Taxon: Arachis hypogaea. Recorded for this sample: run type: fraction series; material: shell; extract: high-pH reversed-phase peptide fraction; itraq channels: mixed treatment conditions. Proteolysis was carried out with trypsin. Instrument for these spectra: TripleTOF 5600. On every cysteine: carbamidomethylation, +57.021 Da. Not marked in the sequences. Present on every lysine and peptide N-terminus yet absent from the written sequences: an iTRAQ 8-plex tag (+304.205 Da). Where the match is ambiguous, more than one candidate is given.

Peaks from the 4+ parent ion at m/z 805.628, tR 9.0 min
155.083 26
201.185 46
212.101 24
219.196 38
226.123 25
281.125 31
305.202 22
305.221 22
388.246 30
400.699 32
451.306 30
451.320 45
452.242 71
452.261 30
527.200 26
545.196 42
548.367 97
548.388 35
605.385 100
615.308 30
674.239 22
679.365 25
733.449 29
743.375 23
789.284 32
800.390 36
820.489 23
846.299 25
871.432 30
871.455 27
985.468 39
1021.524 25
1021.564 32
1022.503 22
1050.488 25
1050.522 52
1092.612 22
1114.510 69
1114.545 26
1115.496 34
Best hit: M[+15.9949]YQGAGGEPGGSMDEDGPAAGSGSGAGPK, 99%
Modified residues: oxidation on M1 | Matched intensity: 47% | Backbone bonds with an ion: 14 of 28 | Protein: Heat shock cognate 70 kDa protein (Ahy_B03g068396, A0A445A9Y6) | Residues: 624-652 | Organism: Arachis hypogaea | Neutral mass: 3218.483 Da | Order not fixed by the main ion series: P9-A19, G21-G23, G25-A26
Peak identities:
155.083 26 none
201.185 46 none
212.101 24 internal-PGG
219.196 38 none
226.123 25 none
281.125 31 none
305.202 22 none
305.221 22 none
388.246 30 none
400.699 32 none
451.306 30 none
451.320 45 y1+
452.242 71 b1+
452.261 30 none
527.200 26 none
545.196 42 none
548.367 97 y2+
548.388 35 none
605.385 100 y3+
615.308 30 b2+
674.239 22 none
679.365 25 none
733.449 29 y5+
743.375 23 b3+
789.284 32 none
800.390 36 b4+
820.489 23 y6+
846.299 25 none
871.432 30 b5+
871.455 27 none
985.468 39 b7+
1021.524 25 none
1021.564 32 y9+
1022.503 22 none
1050.488 25 none
1050.522 52 none
1092.612 22 y10+
1114.510 69 b8+
1114.545 26 none
1115.496 34 none